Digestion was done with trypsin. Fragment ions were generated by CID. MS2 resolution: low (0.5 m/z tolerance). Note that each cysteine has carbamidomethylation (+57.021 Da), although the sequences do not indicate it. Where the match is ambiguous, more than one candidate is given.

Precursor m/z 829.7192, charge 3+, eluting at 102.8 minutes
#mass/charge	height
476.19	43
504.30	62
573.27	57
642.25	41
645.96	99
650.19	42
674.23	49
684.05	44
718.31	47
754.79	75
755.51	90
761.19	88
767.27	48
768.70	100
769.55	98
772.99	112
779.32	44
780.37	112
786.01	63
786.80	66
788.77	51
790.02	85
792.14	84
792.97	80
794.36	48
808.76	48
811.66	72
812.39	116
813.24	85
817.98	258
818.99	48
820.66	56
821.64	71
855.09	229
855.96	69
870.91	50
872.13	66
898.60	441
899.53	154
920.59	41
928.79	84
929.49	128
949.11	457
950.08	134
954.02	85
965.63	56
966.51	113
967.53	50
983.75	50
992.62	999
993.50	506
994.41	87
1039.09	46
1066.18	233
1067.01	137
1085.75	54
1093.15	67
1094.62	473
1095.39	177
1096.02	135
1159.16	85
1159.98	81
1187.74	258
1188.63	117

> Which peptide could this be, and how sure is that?
IGEGFSTSGDMDNFQNQLKDGVK
Estimated confidence: 0.99

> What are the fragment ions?
645.96 [y11++], 768.70 [y13++], 855.09 [y15++], 898.60 [y16++], 949.11 [y17++], 992.62 [y18++], 1066.18 [y19++], 1094.62 [y20++], 1159.16 [y21++], 1187.74 [y22++], 792.14 [y22+++], 504.30 [b5], 779.32 [b8], 1093.15 [b20++], 573.27 [b6-H2O], 674.23 [b7-H2O]

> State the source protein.
Transgelin (A0A8W8JID7), residues 59 to 81; it is shared, with other genes numbering 4.

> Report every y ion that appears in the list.
y11, y13, y15, y16, y17, y18, y19, y20, y21 and y22.

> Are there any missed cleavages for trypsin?
It contains 1, located after K19.